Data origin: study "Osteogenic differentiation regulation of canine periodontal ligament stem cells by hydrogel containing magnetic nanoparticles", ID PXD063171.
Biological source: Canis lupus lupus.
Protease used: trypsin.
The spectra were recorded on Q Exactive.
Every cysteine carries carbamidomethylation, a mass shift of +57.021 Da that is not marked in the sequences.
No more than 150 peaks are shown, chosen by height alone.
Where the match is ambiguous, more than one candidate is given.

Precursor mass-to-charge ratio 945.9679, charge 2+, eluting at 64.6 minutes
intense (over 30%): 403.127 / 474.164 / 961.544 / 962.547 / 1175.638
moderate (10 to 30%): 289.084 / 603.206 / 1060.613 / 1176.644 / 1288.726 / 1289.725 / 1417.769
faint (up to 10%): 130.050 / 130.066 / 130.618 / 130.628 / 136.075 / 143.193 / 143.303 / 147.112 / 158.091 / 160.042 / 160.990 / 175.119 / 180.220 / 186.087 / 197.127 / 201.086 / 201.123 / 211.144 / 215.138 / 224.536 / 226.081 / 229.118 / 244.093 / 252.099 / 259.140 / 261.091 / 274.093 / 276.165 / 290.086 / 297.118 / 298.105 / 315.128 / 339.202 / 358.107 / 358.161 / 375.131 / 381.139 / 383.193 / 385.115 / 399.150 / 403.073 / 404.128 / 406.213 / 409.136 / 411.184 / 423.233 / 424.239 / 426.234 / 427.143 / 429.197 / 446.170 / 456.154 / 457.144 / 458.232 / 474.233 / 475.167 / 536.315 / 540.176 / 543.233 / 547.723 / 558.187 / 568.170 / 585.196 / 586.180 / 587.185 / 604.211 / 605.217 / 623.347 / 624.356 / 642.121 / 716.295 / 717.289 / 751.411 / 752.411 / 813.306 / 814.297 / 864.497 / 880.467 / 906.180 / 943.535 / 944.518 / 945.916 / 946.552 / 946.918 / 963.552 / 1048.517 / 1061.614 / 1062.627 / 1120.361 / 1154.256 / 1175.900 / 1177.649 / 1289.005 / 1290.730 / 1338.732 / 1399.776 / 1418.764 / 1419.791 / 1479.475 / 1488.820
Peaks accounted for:
y1 +R 175.119
y2 +T 276.165
y3 +F 423.233
y4 +I 536.315
y5 +S 623.347
y6 +Q 751.411
y7 +I 864.497
y8 +P 961.544
y9 +V 1060.613
y10 +D 1175.638
y11 +L 1288.726
y12 +E 1417.769
b1 +[Formyl]-M 160.042
b2 +E 289.084
b3 +N 403.127
b4 +A 474.164
b5 +E 603.206
b6 +L 716.295
y1-NH3 158.091
y2-NH3 259.140
y8-H2O 943.535
b3-H2O 385.115
b4-H2O 456.154
b5-H2O 585.196
b5-NH3 586.180
b7-H2O 813.306
b7-NH3 814.297
a2 261.091
a3 375.131
a4 446.170
internal-NA 186.087
internal-VP 197.127
internal-AE 201.086
internal-SI 201.123
internal-PI 211.144
internal-EN-H2O 226.081
internal-LD 229.118
internal-EN 244.093
internal-ENA-H2O 297.118
internal-ENA 315.128
internal-PIQ 339.202
internal-ELD 358.161
internal-PIQS 426.234
internal-AELD 429.197
b2 isotope 290.086
b3 isotope 404.128
y3 isotope 424.239
b4 isotope 475.167
b5-NH3 isotope 587.185
b5 isotope 604.211
b5 2nd isotope 605.217
y6 isotope 752.411
y8 isotope 962.547
y8 2nd isotope 963.552
y9 isotope 1061.614
y10 isotope 1176.644
y10 2nd isotope 1177.649
y11 isotope 1289.725
y11 2nd isotope 1290.730
y12 isotope 1418.764
First choice: [Formyl]-MENAELDVPIQSIFTR (confidence 0.85)
Chemical formula: C82H131N21O28S; Calculated monoisotopic mass: 1889.9193 Da; Intensity explained: 86%; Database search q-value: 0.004; Measured neutral mass: 1889.921 Da; Residues the ladder does not order: none